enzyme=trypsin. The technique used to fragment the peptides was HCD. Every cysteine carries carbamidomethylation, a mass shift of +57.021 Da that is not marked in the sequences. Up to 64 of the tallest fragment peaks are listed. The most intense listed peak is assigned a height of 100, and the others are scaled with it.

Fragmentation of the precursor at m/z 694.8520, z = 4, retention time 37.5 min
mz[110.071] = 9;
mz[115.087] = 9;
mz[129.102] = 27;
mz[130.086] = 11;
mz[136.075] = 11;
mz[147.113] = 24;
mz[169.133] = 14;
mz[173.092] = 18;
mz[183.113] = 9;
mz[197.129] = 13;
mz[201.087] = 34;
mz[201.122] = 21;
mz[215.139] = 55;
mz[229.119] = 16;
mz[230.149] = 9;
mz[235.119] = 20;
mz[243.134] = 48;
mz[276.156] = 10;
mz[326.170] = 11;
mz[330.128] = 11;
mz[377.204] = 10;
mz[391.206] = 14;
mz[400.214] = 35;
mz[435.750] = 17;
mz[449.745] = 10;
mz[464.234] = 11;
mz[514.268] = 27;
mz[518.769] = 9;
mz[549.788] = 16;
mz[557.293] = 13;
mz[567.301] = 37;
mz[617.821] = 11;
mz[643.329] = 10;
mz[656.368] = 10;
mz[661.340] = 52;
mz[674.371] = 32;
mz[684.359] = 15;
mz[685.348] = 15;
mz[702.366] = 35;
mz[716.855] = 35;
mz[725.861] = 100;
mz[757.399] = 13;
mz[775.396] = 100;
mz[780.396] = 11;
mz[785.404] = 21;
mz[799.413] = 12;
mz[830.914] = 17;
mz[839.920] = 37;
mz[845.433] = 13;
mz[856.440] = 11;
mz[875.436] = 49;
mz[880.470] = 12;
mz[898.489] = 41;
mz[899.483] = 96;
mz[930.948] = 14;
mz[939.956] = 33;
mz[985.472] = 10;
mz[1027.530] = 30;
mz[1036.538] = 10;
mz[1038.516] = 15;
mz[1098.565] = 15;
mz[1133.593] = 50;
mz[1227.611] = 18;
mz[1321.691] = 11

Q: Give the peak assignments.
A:
m/z 147.113: y1 +K
m/z 276.156: y2 +E
m/z 377.204: y3 +T
m/z 464.234: y4 +S
m/z 674.371: y6 +PL
m/z 899.483: y8 +PQ
m/z 1036.538: y9 +H
m/z 518.769: y9^2
m/z 1133.593: y10 +P
m/z 567.301: y10^2
m/z 617.821: y11^2 +T
m/z 661.340: y12^2 +S
m/z 725.861: y13^2 +E
m/z 775.396: y14^2 +V
m/z 839.920: y15^2 +E
m/z 875.436: y16^2 +A
m/z 939.956: y17^2 +E
m/z 243.134: b2 +LE
m/z 702.366: b6
m/z 799.413: b7 +P
m/z 400.214: b7^2
m/z 898.489: b8 +V
m/z 449.745: b8^2
m/z 1027.530: b9 +E
m/z 514.268: b9^2
m/z 1098.565: b10 +A
m/z 549.788: b10^2
m/z 1227.611: b11 +E
m/z 129.102: y1-H2O
m/z 130.086: y1-NH3
m/z 785.404: y7-NH3
m/z 716.855: y13-H2O^2
m/z 830.914: y15-H2O^2
m/z 326.170: b3-H2O
m/z 684.359: b6-H2O
m/z 391.206: b7-H2O^2
m/z 880.470: b8-H2O
m/z 930.948: b17-NH3^2
m/z 215.139: a2
m/z 169.133: internal PV-CO
m/z 173.092: internal EA-CO
m/z 183.113: internal LS-H2O
m/z 197.129: internal PV
m/z 201.087: internal EA
m/z 201.122: internal LS
m/z 229.119: internal VE
m/z 230.149: internal TK
m/z 235.119: internal PH
m/z 330.128: internal EAE
m/z 110.071: imm H

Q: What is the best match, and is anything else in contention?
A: LETKTEPVEAEVESTPHPQPLSTEK
Conf.: 0.99
Other contenders: n/a

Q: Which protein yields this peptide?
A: Band 4.1-like protein 3 (Epb41l3, Q9WV92, Mus musculus), residues 665 to 689.

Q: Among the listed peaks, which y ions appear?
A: y1, y2, y3, y4, y6, y8, y9, y10, y11, y12, y13, y14, y15, y16 and y17.

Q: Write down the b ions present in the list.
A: b2, b6, b7, b8, b9, b10 and b11.